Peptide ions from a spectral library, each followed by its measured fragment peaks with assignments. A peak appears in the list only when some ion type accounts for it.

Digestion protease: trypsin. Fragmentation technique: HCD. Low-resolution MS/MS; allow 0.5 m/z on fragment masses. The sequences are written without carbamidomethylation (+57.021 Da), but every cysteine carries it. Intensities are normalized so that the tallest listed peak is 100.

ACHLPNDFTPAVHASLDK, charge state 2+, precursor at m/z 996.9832
[
204.10 Th, 8 (a2);
232.11 Th, 3 (b2);
262.14 Th, 5 (y2);
351.14 Th, 7 (b3-H2O);
369.21 Th, 100 (b3);
454.33 Th, 17 (a4);
462.35 Th, 9 (y4);
482.33 Th, 19 (b4);
483.25 Th, 6 (b4 13C);
533.41 Th, 8 (y5);
670.40 Th, 14 (y6);
769.52 Th, 7 (y7);
791.56 Th, 5 (b7-NH3);
808.47 Th, 3 (b7);
937.70 Th, 25 (y9);
938.72 Th, 9 (y9 13C);
1038.76 Th, 8 (y10);
1039.69 Th, 5 (y10 13C);
1056.66 Th, 3 (b9);
1185.91 Th, 9 (y11);
1493.97 Th, 7 (y14-H2O);
1511.99 Th, 44 (y14);
1512.93 Th, 25 (y14 13C)
]
Confidence: 99%

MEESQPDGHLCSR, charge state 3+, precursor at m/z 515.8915
[
175.17 Th, 14 (y1);
233.15 Th, 56 (a2);
336.77 Th, 16 (y5++);
365.20 Th, 12 (y6++);
405.30 Th, 6 (y3-NH3);
422.26 Th, 34 (y3);
422.81 Th, 14 (y7++);
471.25 Th, 30 (y8++);
518.36 Th, 9 (y4-NH3);
535.41 Th, 50 (y4);
536.36 Th, 14 (y4 13C);
672.44 Th, 13 (y5);
729.50 Th, 100 (y6);
730.50 Th, 38 (y6 13C);
844.51 Th, 32 (y7);
845.54 Th, 15 (y7 13C);
941.61 Th, 100 (y8);
942.62 Th, 54 (y8 13C)
]
Confidence: 90%